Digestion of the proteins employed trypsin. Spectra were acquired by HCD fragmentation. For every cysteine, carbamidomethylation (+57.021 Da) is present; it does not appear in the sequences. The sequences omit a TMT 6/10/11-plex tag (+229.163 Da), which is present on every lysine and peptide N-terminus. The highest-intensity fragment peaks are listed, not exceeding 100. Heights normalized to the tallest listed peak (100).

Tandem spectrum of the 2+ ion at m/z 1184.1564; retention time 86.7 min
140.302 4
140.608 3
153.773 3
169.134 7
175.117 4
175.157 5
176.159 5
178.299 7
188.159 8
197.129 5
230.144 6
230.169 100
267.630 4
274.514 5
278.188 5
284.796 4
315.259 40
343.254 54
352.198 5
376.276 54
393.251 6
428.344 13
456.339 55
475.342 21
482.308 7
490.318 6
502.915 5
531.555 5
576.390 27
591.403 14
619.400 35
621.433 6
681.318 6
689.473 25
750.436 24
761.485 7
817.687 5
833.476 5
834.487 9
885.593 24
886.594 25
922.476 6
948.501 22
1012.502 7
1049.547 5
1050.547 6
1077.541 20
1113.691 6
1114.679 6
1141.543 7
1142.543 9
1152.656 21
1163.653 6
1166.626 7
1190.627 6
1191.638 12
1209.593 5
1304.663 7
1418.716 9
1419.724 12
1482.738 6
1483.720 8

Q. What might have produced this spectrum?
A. ILYMM[Oxidation]DEINNPVLTVK
Certainty: almost certain, 98%

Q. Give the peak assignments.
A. int PV-28 at 169.134, int PV at 197.129, whole tag at 230.169, a1 at 315.259, b1 at 343.254, y1 at 376.276, a2 at 428.344, b2 at 456.339, y2 at 475.342, y3 at 576.390, a3 at 591.403, b3 at 619.400, y4 at 689.473, b4 at 750.436, b5-64 at 833.476, y6 at 885.593, y6+i at 886.594, b6-64 at 948.501, b6 at 1012.502, b7-64 at 1077.541, y8 at 1113.691, b7 at 1141.543, b7+i at 1142.543, b8-64 at 1190.627, b10-64 at 1418.716, b10-64+i at 1419.724